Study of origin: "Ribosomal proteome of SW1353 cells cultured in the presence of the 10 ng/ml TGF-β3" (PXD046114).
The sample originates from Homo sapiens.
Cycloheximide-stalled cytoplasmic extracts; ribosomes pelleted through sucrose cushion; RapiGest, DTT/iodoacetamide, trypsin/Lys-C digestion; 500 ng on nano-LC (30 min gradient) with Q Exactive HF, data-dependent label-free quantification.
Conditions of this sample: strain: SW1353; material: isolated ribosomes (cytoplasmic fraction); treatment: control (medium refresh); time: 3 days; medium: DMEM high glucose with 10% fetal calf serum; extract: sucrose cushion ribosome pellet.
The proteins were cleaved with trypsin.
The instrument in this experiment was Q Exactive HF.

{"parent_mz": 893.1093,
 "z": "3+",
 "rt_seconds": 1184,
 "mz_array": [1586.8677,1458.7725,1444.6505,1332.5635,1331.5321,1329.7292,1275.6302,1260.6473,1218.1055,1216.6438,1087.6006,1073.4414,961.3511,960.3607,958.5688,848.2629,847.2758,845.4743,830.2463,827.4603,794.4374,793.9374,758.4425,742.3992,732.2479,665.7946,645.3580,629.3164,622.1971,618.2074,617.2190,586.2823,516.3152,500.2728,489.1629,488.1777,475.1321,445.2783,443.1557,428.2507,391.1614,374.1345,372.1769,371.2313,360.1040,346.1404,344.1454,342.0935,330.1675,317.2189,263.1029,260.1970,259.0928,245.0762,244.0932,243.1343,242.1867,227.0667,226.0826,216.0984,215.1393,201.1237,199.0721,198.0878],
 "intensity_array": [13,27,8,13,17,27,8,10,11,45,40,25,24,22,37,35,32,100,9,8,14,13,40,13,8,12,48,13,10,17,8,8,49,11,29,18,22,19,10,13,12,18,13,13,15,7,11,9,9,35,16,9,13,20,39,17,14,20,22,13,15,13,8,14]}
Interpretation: QDFDEDDILKELEELSLEAQGIK
Estimated probability: 99%
Calculated mass: 2676.3018 Da
Explained intensity: 85%
Backbone bonds with an ion: 14 of 22
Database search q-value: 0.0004
From protein: Eukaryotic translation initiation factor 5B (EIF5B, O60841)
Order taken from the database: Q1-D2, D4-L9, E14-L15, I22-K23
Ions assigned:
845.4743 y8
516.3152 y5
645.3580 y6
1216.6438 y11
758.4425 y7
1087.6006 y10
244.0932 b2
317.2189 y3
848.2629 b7-17
847.2758 b7-18
489.1629 b4-17
1458.7725 y13
1329.7292 y12
1073.4414 b9-18
961.3511 b8-17
475.1321 internal DEDD
960.3607 b8-18
226.0826 b2-18
227.0667 b2-17
245.0762 internal DE
445.2783 y4
488.1777 b4-18
374.1345 b3-17
618.2074 b5-17
243.1343 internal EL
263.1029 internal DF
360.1040 internal DED
215.1393 internal EL-28
242.1867 y2-18
794.4374 y14^2 isotope
1586.8677 y14
216.0984 a2
372.1769 internal ELE
259.0928 internal EE
428.2507 y4-17
201.1237 internal LS
371.2313 internal LKE
793.9374 y14^2
391.1614 b3
665.7946 b11-18^2
500.2728 internal KELE
344.1454 internal DDI
342.0935 internal DED-18
260.1970 y2
330.1675 internal ELS
732.2479 b6-18
617.2190 b5-18
1444.6505 b12-17
827.4603 y8-18